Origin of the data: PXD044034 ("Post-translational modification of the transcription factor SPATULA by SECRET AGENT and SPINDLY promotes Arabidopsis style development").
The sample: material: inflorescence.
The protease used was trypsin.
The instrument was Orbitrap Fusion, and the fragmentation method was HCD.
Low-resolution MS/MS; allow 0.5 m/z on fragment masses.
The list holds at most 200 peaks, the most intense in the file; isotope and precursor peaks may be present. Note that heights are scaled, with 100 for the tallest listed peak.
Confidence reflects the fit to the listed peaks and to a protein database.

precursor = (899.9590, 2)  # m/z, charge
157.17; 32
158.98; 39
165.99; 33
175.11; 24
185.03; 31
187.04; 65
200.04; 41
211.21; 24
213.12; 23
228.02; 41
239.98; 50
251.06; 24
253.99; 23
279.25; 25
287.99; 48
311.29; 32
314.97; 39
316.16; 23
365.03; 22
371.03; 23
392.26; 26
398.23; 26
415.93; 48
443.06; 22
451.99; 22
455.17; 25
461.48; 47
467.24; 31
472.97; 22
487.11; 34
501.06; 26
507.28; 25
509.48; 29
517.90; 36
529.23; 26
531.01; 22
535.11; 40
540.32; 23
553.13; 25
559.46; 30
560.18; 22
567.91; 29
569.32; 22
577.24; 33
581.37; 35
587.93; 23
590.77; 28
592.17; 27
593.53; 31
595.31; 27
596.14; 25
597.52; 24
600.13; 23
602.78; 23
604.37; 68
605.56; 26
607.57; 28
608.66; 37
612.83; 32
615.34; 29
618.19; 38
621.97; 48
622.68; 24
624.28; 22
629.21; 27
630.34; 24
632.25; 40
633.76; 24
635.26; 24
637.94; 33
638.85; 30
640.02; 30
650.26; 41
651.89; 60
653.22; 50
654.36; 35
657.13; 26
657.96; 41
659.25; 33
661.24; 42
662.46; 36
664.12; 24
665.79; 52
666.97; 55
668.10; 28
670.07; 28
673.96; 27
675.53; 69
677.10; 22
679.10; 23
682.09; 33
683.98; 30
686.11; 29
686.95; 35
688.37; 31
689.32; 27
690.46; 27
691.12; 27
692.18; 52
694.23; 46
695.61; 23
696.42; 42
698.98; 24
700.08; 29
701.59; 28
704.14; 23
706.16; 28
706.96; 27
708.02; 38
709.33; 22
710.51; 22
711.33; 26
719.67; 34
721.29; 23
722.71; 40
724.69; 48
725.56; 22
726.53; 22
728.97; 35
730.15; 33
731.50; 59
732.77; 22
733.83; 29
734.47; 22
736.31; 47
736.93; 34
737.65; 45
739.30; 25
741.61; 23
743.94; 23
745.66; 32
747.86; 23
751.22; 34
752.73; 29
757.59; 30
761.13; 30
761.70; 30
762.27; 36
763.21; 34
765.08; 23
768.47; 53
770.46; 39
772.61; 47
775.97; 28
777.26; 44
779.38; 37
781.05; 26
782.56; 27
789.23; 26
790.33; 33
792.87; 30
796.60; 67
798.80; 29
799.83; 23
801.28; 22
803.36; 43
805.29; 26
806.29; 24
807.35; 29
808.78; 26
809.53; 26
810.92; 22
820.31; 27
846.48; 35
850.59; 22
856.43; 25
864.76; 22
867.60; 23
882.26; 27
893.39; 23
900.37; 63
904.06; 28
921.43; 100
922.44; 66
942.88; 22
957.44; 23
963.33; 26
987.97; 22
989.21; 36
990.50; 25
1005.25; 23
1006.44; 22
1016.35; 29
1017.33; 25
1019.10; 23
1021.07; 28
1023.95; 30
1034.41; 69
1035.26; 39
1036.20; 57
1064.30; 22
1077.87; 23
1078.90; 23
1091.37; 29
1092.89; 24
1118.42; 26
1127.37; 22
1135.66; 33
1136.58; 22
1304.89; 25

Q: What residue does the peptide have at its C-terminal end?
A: F = phenylalanine.

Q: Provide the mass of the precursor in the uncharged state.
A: 1797.903 Da, found by subtracting 1.00728 from the m/z and multiplying the difference by 2.

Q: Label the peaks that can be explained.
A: 165.99 = y1, 279.25 = y2, 664.12 = y6, 228.02 = b2, 398.23 = b4, 535.11 = b5, 736.31 = b7, 807.35 = b8, 921.43 = b9, 1034.41 = b10, 1135.66 = b11, 789.23 = b8-H2O, 200.04 = a2, 507.28 = a5, 922.44 = b9 isotope, 1035.26 = b10 isotope, 1136.58 = b11 isotope

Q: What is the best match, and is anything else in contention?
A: {"LNIGHSNANITGEQALF": "99%"}

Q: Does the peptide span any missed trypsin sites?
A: None.

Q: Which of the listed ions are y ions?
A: y1, y2 and y6.

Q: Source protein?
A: Transcription factor SPATULA (SPT, Q9FUA4), residues 346 to 362 (other genes whose proteins hold it: 3).